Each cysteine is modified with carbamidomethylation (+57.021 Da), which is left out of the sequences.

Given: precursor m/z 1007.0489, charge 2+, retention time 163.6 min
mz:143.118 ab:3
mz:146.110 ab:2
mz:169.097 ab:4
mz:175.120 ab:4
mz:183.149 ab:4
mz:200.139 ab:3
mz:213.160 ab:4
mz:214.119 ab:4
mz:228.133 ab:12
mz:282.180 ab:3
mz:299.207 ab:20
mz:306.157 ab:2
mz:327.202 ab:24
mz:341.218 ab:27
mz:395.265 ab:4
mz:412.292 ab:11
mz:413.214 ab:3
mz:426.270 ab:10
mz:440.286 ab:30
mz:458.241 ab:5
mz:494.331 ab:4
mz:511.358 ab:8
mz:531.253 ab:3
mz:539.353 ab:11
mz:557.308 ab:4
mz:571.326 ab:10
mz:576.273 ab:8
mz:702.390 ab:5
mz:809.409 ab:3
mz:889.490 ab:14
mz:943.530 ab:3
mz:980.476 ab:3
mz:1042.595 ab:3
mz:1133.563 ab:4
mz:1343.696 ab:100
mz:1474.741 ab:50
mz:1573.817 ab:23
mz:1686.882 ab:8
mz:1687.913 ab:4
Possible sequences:
1. VGGILVMPIEDQLTQIMR | 99%
Modified residues: none | Elemental formula: C88H153N23O26S2 | Theoretical neutral mass: 2012.0799 Da | Error: +1.7 ppm | Matched intensity: 80% | Backbone bonds with an ion: 9 of 17
Interpreted peaks:
* 175.120 = y1
* 306.157 = y2
* 889.490 = y7
* 1133.563 = y9
* 1343.696 = y11
* 1474.741 = y12
* 1573.817 = y13
* 1686.882 = y14
* 214.119 = b3
* 327.202 = b4
* 440.286 = b5
* 539.353 = b6
* 299.207 = a4
* 412.292 = a5
* 511.358 = a6
* 213.160 = int(LV)
* 228.133 = int(GGI)
* 341.218 = int(GGIL)

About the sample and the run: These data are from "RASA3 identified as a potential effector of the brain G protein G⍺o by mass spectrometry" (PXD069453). Sampled organism(s): Mus musculus. Recorded for this sample: material: whole brain lysate immunoprecipitate; treatment: anti-Gαo IP, GTPγS; dose: 100 µM nucleotide; extract: gel plug in-gel tryptic digest. The digesting enzyme was trypsin. The measurements were made on Q Exactive Plus.